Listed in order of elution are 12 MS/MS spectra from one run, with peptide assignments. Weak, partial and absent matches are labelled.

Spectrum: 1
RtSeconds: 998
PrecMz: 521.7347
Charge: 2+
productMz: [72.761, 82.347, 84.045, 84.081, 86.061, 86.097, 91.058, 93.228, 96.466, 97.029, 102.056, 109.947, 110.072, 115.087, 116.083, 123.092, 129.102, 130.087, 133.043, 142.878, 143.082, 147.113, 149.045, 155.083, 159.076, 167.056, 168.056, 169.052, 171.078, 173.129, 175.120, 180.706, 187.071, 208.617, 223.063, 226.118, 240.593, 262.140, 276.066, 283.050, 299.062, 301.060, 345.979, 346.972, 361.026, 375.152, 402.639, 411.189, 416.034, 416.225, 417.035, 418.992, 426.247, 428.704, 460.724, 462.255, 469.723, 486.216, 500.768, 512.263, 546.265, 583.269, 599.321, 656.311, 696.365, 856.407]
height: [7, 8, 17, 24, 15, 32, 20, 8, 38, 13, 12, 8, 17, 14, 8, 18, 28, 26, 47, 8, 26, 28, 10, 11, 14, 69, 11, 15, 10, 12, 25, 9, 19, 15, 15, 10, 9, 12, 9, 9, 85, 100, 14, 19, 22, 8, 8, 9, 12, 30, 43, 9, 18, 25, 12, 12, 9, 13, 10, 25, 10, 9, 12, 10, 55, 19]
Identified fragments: 84.081 imm(K-17); 86.097 imm(L/I); 110.072 imm(H); 129.102 y1-18; 130.087 y1-17; 133.043 imm(C(cam)); 147.113 y1; 159.076 a2; 187.071 b2; 262.140 y2; 428.704 y7^2; 462.255 y4; 486.216 y8^2; 599.321 y5; 696.365 y6; 856.407 y7
Peptide candidates: {"ADC(+57.02)PHSLDK": "high, 98%"}
PTMs: carbamidomethylation on C3
Calculated monoisotopic mass: 1041.4549 Da
Precursor mass error: -0.1 ppm
Order not fixed by the main ion series: S6-L7

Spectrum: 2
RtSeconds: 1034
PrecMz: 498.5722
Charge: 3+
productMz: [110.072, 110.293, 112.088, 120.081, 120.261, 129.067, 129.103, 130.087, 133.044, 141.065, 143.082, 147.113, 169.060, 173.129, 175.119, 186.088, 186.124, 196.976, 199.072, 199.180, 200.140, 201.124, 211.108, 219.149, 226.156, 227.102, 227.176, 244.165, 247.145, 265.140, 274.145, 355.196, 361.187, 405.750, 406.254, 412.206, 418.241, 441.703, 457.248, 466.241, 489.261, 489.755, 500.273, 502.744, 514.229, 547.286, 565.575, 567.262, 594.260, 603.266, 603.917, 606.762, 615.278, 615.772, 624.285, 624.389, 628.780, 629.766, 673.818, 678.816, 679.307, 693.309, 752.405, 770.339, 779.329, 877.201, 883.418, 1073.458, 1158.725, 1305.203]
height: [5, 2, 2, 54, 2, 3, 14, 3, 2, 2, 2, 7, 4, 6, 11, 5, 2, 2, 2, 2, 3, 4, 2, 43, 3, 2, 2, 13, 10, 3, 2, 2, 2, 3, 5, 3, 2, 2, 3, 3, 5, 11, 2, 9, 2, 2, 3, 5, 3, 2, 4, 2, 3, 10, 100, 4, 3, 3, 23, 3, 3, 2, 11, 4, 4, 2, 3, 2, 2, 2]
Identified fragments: 112.088 imm(R-17); 120.081 imm(F); 175.119 y1; 219.149 a2; 247.145 b2; 265.140 y4-18^2; 274.145 y4^2; 361.187 b3; 418.241 y3; 502.744 y8^2; 547.286 y4; 567.262 y9^2; 615.278 y10-18^2; 615.772 y10-17^2; 624.285 y10^2; 673.818 y11^2
Peptide candidates: {"FVNEGREDEKDR": "fairly high, 95%"}
PTMs: none
Calculated monoisotopic mass: 1492.6906 Da
Precursor mass error: +2.8 ppm
Order not fixed by the main ion series: G5-D8, K10-D11

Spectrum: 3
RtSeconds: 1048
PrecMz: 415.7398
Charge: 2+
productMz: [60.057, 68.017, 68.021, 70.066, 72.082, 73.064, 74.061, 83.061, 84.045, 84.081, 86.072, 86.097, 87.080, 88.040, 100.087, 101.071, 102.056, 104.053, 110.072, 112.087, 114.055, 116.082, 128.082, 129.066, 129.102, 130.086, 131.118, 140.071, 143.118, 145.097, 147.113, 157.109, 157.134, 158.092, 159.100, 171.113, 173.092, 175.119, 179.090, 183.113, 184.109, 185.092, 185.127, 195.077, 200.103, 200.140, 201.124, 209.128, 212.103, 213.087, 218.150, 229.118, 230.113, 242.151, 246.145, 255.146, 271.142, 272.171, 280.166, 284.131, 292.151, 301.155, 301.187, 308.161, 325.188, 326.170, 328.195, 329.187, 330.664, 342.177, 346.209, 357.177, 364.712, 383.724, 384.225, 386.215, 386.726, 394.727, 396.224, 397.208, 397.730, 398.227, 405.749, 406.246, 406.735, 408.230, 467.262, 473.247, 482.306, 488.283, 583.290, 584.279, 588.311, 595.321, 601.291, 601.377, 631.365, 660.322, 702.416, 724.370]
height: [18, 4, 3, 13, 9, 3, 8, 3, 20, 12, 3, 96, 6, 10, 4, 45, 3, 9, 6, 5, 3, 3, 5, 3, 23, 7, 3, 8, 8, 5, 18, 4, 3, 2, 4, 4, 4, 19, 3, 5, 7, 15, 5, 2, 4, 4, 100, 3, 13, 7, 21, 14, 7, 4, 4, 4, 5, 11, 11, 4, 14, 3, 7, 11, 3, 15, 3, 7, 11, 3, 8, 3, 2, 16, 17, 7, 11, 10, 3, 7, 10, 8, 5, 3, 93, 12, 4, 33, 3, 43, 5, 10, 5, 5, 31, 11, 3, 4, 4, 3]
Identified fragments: 74.061 imm(T); 84.045 imm(Q-17); 84.081 imm(K-17); 86.097 imm(L/I); 101.071 a1; 129.102 y1-18; 130.086 y1-17; 147.113 y1; 157.134 internal LA-28; 185.127 internal LA; 200.103 internal AQ; 200.140 y2-18; 201.124 y2-17; 209.128 y4^2; 212.103 b2-18; 213.087 b2-17; 218.150 y2; 230.113 b2; 271.142 internal AAQ; 301.187 y6^2; 325.188 b3-18; 326.170 b3-17; 342.177 internal AAQA; 346.209 y3; 384.225 internal LAAQ; 396.224 b4-18; 397.208 b4-17; 406.735 precursor-18^2; 467.262 b5-18; 488.283 y5; 595.321 b6-18; 702.416 y7
Peptide candidates: {"QTLAAQAK": "high, 99%"}
PTMs: none
Calculated monoisotopic mass: 829.4658 Da
Precursor mass error: -0.9 ppm
Order not fixed by the main ion series: none

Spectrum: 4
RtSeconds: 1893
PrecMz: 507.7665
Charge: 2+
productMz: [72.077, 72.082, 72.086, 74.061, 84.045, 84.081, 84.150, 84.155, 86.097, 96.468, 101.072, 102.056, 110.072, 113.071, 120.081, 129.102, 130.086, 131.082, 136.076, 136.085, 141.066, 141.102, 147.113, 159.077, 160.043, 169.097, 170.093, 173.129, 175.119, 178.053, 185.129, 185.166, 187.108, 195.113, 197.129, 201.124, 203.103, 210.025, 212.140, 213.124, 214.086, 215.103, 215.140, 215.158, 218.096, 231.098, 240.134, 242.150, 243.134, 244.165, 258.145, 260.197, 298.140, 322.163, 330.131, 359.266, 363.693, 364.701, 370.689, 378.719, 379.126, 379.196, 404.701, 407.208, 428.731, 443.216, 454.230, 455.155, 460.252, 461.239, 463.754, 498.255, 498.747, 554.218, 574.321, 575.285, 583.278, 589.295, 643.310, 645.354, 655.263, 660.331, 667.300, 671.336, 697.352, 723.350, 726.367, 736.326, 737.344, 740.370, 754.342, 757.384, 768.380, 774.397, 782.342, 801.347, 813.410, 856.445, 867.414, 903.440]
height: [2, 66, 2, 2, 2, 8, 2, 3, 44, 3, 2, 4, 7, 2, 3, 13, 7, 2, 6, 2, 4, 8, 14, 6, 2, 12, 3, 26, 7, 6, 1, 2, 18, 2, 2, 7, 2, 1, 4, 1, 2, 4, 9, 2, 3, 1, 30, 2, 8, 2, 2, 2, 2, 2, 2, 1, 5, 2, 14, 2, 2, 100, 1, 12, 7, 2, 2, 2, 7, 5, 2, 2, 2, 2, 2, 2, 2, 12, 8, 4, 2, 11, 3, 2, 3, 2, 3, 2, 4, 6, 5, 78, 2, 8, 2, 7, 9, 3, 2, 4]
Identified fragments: 72.082 imm(V); 74.061 imm(T); 84.045 imm(E-18); 102.056 imm(E); 131.082 a2; 141.066 b2-18; 141.102 internal PA-28; 159.077 b2; 169.097 internal PA; 173.129 internal TV-28; 175.119 y1; 197.129 internal VP; 201.124 internal TV; 240.134 b3-18; 258.145 b3; 298.140 internal PAE; 379.196 y7^2; 428.731 y8^2; 454.230 internal PAEGV; 460.252 y4; 589.295 y5; 643.310 y6-17; 660.331 y6; 757.384 y7; 856.445 y8
Peptide candidates: {"GTVPAEGVER": "medium, 80%", "another sequence or form": "very low, 20%"}

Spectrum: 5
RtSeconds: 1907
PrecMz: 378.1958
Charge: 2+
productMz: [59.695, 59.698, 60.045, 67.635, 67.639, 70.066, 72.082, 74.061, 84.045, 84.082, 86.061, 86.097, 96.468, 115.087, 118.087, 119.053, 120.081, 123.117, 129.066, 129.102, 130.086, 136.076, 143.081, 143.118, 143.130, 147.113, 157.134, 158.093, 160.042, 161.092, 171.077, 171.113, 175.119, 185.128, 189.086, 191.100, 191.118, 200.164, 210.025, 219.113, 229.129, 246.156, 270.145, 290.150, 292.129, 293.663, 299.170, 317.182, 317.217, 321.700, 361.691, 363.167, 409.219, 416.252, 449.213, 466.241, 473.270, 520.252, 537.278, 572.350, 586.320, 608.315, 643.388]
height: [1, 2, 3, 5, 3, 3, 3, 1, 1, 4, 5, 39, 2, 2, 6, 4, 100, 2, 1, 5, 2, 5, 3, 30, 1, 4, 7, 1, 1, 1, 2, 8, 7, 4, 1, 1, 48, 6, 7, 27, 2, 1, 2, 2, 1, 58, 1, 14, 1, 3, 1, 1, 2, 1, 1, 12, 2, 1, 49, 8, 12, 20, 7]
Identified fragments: 115.087 internal AA-28; 120.081 imm(F); 129.066 internal AG; 136.076 imm(Y); 143.081 internal AA; 158.093 y1-17; 175.119 y1; 191.118 a2; 219.113 b2; 229.129 y2-17; 246.156 y2; 290.150 b3; 292.129 internal AGY; 363.167 internal AAGY; 409.219 y3; 449.213 y4-17; 466.241 y4; 520.252 y5-17; 537.278 y5; 608.315 y6
Peptide candidates: {"FAAGYAR": "fairly high, 95%"}
PTMs: none
Calculated monoisotopic mass: 754.3762 Da
Precursor mass error: +1.1 ppm
Order not fixed by the main ion series: none

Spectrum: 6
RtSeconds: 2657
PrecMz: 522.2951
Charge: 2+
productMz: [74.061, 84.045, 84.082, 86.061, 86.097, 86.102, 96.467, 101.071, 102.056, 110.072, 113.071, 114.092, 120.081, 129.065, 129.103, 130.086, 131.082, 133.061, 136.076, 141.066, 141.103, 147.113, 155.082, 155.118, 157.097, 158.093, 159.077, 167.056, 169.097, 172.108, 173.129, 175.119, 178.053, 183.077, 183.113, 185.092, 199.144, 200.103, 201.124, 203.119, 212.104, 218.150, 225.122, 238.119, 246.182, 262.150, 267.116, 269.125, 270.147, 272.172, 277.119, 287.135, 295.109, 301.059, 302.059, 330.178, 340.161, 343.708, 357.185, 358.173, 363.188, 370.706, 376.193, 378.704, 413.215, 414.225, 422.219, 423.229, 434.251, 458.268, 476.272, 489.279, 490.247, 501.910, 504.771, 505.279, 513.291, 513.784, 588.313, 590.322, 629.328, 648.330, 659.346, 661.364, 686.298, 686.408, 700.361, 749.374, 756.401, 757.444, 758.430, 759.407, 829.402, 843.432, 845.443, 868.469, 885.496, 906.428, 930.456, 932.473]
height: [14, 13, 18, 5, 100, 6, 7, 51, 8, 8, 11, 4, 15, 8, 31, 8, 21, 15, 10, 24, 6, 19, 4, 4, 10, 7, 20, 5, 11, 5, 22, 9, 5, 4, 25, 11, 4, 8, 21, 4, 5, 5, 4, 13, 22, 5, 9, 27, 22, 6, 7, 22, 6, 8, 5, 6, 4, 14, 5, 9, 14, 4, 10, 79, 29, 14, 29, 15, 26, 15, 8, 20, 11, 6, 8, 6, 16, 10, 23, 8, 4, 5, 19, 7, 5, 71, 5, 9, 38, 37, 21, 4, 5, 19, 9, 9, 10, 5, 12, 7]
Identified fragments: 74.061 imm(T); 84.045 imm(E-18); 84.082 imm(K-17); 86.097 imm(L/I); 101.071 imm(Q); 102.056 imm(E); 129.103 y1-18; 130.086 y1-17; 131.082 a2; 141.066 b2-18; 147.113 y1; 159.077 b2; 269.125 b3-18; 287.135 b3; 330.178 a4; 340.161 b4-18; 343.708 y6^2; 358.173 b4; 363.188 y3; 434.251 y8-18^2; 476.272 y4; 686.408 y6; 757.444 y7
Peptide candidates: {"GTQAPLLSEK": "medium, 65%", "another sequence or form": "very low, 35%"}

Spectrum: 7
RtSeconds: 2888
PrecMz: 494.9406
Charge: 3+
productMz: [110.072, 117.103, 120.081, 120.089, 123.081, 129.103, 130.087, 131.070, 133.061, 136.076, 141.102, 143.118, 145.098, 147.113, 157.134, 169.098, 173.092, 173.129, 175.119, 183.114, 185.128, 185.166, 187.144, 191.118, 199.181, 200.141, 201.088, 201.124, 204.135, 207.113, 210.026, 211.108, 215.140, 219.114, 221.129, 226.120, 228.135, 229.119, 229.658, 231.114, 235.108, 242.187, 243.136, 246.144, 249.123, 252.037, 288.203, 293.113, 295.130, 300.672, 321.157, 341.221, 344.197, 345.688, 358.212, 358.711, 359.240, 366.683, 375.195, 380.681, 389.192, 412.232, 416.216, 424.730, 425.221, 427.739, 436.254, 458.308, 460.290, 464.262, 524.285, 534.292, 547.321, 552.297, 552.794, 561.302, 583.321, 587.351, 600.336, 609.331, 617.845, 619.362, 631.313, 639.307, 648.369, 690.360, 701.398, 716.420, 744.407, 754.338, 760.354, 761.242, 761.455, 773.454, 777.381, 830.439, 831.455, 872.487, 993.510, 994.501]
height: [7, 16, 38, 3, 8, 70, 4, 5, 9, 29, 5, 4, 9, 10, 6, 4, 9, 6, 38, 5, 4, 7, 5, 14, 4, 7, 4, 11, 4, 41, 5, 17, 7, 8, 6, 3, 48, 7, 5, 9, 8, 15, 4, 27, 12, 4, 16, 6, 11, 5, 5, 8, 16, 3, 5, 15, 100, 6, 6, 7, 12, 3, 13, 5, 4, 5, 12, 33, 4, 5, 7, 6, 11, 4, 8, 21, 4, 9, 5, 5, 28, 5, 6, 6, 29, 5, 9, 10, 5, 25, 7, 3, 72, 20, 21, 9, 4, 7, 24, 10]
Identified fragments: nothing assigned
Peptide candidates: no reliable match

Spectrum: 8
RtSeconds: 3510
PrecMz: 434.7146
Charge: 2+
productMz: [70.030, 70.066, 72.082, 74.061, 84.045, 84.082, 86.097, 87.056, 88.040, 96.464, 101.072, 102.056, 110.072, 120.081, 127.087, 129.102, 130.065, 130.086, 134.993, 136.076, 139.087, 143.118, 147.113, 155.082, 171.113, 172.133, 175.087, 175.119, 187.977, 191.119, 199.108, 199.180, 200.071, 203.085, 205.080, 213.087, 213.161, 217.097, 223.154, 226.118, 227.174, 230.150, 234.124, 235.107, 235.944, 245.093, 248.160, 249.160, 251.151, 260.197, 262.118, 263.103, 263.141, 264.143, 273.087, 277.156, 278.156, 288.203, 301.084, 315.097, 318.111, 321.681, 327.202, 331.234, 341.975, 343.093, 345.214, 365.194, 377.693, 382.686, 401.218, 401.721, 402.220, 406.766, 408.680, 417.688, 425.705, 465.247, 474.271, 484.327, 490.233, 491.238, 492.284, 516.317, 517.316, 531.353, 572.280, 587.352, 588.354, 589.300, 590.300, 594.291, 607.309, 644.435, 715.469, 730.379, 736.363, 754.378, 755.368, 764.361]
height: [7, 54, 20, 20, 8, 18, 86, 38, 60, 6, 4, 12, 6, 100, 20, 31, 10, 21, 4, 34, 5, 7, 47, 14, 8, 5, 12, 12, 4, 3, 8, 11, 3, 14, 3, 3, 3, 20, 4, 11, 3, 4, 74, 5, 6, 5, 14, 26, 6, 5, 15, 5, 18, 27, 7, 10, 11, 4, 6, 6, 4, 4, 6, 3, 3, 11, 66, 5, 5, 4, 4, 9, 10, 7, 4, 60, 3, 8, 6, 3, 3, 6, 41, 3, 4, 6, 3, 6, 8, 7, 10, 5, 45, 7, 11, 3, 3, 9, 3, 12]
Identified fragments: 70.066 imm(P); 74.061 imm(T); 84.082 imm(K-17); 87.056 a1; 88.040 imm(D); 120.081 imm(F); 129.102 y1-18; 130.086 y1-17; 147.113 y1; 230.150 y2-18; 234.124 a2; 245.093 b2-17; 248.160 y2; 262.118 b2; 327.202 y3-18; 345.214 y3; 377.693 y6^2; 425.705 precursor-18^2; 474.271 y4-18; 492.284 y4; 589.300 y5-18; 607.309 y5; 736.363 y6-18; 754.378 y6
Peptide candidates: {"NFDFPTK": "fairly high, 95%"}
PTMs: none
Calculated monoisotopic mass: 867.4127 Da
Precursor mass error: +2.3 ppm
Order not fixed by the main ion series: none

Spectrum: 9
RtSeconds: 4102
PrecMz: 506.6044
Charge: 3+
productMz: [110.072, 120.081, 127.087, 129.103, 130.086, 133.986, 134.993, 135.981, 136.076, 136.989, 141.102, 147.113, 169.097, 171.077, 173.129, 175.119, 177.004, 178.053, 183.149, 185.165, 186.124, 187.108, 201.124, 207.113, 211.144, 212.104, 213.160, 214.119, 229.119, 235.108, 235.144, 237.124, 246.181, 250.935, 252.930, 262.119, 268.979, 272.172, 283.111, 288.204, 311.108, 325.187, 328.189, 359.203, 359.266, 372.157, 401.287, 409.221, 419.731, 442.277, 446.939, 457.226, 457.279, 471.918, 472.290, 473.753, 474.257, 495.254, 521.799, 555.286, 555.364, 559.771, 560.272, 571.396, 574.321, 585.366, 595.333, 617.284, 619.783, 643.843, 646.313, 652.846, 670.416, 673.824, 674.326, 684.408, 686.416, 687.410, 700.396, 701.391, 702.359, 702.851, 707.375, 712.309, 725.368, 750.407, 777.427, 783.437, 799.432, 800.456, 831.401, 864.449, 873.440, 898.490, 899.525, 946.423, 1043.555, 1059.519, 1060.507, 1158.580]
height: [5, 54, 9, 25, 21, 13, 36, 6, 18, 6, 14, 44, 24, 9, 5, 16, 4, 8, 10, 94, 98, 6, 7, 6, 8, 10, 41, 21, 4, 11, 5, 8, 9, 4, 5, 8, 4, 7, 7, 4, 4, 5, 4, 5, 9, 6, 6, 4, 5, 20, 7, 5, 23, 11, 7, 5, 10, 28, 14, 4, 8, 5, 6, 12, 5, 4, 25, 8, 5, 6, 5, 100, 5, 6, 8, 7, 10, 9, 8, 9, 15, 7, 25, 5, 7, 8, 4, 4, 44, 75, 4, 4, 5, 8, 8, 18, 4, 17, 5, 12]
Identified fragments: 120.081 imm(F); 129.103 y1-18; 130.086 y1-17; 147.113 y1; 186.124 a2; 214.119 b2; 246.181 y2; 328.189 internal VDL; 359.266 y3; 457.279 y8^2; 521.799 y9^2; 595.333 y10^2; 643.843 y11-18^2; 652.846 y11^2; 670.416 y6
Peptide candidates: {"NVDFESRPVDLVK": "high, 98%"}
PTMs: none
Calculated monoisotopic mass: 1516.7886 Da
Precursor mass error: +1.9 ppm
Order not fixed by the main ion series: N1-V2, S6-R7, P8-D10

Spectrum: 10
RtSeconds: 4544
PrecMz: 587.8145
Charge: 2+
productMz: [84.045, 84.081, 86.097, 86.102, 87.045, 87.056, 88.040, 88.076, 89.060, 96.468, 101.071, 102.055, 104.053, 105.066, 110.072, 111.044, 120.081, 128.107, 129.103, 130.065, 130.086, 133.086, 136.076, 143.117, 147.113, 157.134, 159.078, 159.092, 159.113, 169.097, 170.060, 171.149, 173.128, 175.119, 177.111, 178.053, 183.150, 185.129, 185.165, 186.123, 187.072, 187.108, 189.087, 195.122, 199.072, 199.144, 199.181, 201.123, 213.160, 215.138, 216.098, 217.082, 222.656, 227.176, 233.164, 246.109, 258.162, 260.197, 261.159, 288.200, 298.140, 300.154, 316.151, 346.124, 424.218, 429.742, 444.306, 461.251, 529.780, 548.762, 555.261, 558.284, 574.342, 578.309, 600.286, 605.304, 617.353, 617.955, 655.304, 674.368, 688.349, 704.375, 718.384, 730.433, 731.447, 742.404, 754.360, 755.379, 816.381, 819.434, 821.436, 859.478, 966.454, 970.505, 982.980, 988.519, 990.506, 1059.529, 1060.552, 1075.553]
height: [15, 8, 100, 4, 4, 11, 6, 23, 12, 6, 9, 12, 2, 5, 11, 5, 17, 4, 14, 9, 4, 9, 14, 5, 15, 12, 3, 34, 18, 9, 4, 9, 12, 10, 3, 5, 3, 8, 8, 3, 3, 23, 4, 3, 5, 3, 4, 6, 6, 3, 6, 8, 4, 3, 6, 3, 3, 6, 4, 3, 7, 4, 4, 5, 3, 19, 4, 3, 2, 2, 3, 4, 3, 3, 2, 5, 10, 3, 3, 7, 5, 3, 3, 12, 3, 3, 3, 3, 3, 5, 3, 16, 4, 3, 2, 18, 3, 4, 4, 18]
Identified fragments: 84.045 imm(E-18); 84.081 imm(K-17); 86.097 imm(L/I); 102.055 imm(E); 159.092 imm(W); 159.113 a2; 169.097 b2-18; 175.119 y1; 187.108 b2; 298.140 b3-18; 316.151 b3; 816.381 b7; 859.478 y7; 970.505 y8-18; 988.519 y8; 1075.553 y9
Peptide candidates: {"VSEWEKGLAR": "low, 55%", "another sequence or form": "low, 45%"}

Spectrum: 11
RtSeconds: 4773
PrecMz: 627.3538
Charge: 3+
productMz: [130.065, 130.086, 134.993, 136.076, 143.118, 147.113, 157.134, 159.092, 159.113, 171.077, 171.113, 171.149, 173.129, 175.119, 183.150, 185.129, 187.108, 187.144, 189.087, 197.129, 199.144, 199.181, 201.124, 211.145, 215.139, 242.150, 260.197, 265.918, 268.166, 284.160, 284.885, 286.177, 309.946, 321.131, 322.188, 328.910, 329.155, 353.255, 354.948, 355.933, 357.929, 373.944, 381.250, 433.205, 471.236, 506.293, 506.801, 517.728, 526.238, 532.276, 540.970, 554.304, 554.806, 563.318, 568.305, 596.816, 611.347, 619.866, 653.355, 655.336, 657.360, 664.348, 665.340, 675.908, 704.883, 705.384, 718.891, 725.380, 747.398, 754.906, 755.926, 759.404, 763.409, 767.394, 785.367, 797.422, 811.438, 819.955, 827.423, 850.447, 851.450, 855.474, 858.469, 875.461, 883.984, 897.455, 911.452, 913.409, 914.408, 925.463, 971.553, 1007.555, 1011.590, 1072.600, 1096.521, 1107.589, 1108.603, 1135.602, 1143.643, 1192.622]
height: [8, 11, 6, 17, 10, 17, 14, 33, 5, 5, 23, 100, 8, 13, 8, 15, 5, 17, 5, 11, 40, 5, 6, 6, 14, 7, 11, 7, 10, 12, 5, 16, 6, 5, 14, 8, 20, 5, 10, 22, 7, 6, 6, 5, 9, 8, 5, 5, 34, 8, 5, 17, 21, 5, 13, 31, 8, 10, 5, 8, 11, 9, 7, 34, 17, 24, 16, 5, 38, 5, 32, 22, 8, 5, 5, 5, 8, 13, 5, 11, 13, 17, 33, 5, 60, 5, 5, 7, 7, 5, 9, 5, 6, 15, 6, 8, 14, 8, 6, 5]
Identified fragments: 130.086 y1-17; 143.118 a2; 147.113 y1; 171.113 b2; 187.144 y3^2; 242.150 b3; 260.197 y2; 675.908 y12^2; 755.926 y13^2; 811.438 y14-17^2; 819.955 y14^2; 855.474 y15^2; 858.469 b16-18^2; 883.984 y16^2
Peptide candidates: {"IGAQC(+57.02)PQLRPSIEGLLK": "fairly high, 95%"}
PTMs: carbamidomethylation on C5
Calculated monoisotopic mass: 1879.0350 Da
Precursor mass error: +2.5 ppm
Order not fixed by the main ion series: P6-G14

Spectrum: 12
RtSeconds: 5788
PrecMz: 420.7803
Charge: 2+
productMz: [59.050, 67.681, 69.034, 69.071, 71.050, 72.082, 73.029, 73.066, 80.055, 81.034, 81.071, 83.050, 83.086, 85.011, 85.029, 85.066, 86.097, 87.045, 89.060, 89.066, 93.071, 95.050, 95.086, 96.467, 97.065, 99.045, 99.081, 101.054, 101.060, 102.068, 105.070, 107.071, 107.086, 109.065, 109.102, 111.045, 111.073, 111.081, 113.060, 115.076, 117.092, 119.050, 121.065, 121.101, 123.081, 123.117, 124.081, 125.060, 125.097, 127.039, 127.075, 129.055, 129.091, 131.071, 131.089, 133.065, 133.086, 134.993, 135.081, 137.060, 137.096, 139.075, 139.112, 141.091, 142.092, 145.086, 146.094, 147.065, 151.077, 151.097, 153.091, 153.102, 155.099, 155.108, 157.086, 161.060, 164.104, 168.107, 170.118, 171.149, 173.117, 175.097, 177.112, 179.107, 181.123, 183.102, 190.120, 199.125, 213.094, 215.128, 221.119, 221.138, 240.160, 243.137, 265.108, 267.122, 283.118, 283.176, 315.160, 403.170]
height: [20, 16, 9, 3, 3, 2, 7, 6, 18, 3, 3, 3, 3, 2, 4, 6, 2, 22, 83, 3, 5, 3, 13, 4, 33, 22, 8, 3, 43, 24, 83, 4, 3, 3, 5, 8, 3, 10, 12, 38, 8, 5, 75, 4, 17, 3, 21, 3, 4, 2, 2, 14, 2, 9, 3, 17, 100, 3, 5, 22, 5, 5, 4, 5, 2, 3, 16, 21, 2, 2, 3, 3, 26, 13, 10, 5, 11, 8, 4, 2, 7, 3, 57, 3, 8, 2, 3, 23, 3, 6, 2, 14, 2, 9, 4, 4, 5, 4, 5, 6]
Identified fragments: nothing assigned
Peptide candidates: no confident match

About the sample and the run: Organisms in this study: Caenorhabditis briggsae and Pristionchus pacificus. Sample details: material: whole animals (gravid adults); genotype: wild type; treatment: IgG control (rabbit IgG); time: adult; extract: immunoprecipitation. Proteolysis was carried out with trypsin. The measurements used Q Exactive Plus as the mass spectrometer and HCD for fragmentation.